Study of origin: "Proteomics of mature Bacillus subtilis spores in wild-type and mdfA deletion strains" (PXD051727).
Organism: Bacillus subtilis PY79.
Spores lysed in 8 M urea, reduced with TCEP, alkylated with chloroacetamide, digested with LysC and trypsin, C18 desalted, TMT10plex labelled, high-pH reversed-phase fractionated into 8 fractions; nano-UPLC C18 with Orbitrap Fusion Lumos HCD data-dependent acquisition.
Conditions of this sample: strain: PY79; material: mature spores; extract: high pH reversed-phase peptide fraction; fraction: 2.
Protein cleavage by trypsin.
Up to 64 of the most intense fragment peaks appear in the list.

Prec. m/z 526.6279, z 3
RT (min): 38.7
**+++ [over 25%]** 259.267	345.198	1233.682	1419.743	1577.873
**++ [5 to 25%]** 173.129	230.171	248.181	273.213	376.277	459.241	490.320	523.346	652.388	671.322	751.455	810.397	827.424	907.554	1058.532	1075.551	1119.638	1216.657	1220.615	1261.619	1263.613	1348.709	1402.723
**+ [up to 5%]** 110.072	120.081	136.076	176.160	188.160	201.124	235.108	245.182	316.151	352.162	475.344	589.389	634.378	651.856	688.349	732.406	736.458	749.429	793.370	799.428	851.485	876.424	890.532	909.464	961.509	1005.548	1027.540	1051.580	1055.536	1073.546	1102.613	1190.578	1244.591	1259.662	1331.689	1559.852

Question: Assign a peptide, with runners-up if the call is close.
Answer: (+229.16)-N(+0.98)NPDRVEFK(+229.16)
Conf.: confident, 98%

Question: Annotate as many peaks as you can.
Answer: 120.081 -> imm F; 230.171 -> cleaved tag; 345.198 -> b1; 376.277 -> y1; 459.241 -> b2; 523.346 -> y2; 634.378 -> y3-H2O; 652.388 -> y3; 671.322 -> b4; 751.455 -> y4; 799.428 -> a5; 810.397 -> b5-NH3; 827.424 -> b5; 890.532 -> y5-NH3; 907.554 -> y5; 909.464 -> b6-NH3; 1027.540 -> a7; 1055.536 -> b7; 1102.613 -> y7-NH3; 1119.638 -> y7; 1216.657 -> y8-NH3; 1233.682 -> y8; 1577.873 -> p

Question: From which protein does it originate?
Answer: Large ribosomal subunit protein bL33A (rpmGA, P56849), residues 25 to 33.

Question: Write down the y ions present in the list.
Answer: y1, y2, y3, y4, y5, y7 and y8.